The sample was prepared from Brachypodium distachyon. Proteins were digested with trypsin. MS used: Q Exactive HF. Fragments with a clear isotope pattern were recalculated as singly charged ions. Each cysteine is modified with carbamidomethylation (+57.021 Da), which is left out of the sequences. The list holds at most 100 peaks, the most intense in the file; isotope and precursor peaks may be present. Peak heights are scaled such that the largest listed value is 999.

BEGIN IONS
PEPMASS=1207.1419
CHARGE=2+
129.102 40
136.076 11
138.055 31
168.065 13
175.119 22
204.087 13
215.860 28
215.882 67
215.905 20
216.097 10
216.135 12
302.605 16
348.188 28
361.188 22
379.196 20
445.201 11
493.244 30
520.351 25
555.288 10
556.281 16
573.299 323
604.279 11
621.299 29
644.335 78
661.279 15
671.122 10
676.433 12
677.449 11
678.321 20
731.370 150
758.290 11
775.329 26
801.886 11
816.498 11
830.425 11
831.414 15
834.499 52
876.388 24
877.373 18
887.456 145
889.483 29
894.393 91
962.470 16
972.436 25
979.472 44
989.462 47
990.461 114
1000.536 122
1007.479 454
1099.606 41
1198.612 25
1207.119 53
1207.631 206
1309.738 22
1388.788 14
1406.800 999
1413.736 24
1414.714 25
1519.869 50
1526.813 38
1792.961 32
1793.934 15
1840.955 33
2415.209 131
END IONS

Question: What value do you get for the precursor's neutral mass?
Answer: 2412.269 Da, i.e. (m/z − 1.00728) × 2.

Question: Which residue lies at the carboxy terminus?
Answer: Lysine, written K.

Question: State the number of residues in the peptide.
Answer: Peptide length = 24 residues.

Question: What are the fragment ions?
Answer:
129.102 y1-H2O
136.076 immonium Y
216.135 b2
348.188 y4
361.188 b3-H2O
379.196 b3
493.244 b4
520.351 internal PPLVI
555.288 y6-H2O
556.281 y6-NH3
573.299 y6
604.279 b5-NH3
621.299 b5
644.335 y7
678.321 b6
731.370 y8
830.425 y9
876.388 b8-H2O
877.373 b8-NH3
887.456 y10
894.393 b8
989.462 b9-H2O
990.461 b9-NH3
1000.536 y11
1007.479 b9
1099.606 y12
1198.612 parent-NH3^2
1309.738 y14
1388.788 y15-H2O
1406.800 y15
1413.736 b13
1519.869 y16
1526.813 b14
1792.961 y19
1840.955 b18

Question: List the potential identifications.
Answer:
#1 SKYNQGSEIPPLVIGVSAPQGSGK | very high, 99%